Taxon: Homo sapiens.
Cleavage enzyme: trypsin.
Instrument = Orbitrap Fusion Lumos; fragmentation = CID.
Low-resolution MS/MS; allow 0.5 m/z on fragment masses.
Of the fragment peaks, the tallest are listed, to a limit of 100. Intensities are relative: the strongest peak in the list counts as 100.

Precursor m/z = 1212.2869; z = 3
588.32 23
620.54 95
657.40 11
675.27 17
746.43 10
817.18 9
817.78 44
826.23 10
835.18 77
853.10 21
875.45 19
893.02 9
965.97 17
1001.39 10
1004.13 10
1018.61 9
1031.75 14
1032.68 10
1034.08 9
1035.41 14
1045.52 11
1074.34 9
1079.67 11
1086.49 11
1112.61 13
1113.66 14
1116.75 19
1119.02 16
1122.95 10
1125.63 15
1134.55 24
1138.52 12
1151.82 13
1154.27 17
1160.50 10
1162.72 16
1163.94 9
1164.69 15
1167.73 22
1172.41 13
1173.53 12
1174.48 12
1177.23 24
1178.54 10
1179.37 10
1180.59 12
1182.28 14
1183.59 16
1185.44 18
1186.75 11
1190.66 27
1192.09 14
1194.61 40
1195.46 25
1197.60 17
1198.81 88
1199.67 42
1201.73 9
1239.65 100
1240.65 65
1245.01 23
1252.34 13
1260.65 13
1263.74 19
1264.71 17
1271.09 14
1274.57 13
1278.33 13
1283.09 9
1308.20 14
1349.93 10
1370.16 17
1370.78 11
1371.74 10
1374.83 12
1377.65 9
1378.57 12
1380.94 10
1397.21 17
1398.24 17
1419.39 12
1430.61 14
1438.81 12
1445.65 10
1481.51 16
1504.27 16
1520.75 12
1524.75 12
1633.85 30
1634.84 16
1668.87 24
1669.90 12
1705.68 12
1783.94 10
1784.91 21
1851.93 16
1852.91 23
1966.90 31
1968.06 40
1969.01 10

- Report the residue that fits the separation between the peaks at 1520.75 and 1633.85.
  The spacing comes out at 113.10. That corresponds to leucine or isoleucine (L/I), residue mass 113.08.

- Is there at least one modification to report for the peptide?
  Yes. Modification(s): a TMT 6/10/11-plex tag on the N-terminus and a TMT 6/10/11-plex tag on K29.

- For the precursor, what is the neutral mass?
  The m/z less the proton mass (1.00728), all multiplied by 3, is 3633.839 Da.

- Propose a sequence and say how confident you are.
  [+229.1629]-NPVNYFAEVEQIAFDPSNMPPGIEASPDK[+229.1629], 99%

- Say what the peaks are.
  588.32,y(3)+
675.27,y(4)+
746.43,y(5)+
875.45,y(6)+
1045.52,y(8)+
1239.65,y(10)+
620.54,y(10)++
1370.78,y(11)+
1668.87,y(14)+
835.18,y(14)++
1783.94,y(15)+
965.97,y(16)++
1186.75,y(20)++
1263.74,b(9)+
1520.75,b(11)+
1633.85,b(12)+
1851.93,b(14)+
1966.90,b(15)+
1198.81,b(19)++
1380.94,b(23)++
1445.65,b(24)++
657.40,y(4)-H2O+
1125.63,y(9)-NH3+
1240.65,y(10)+ 13C
1264.71,b(9)+ 13C
1371.74,y(11)+ 13C
1634.84,b(12)+ 13C
1669.90,y(14)+ 13C
1852.91,b(14)+ 13C
1968.06,b(15)+ 13C

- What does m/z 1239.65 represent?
  It is y(10)+ at m/z 1239.65: the last 10 residues (PPGIEASPDK), charge 1+.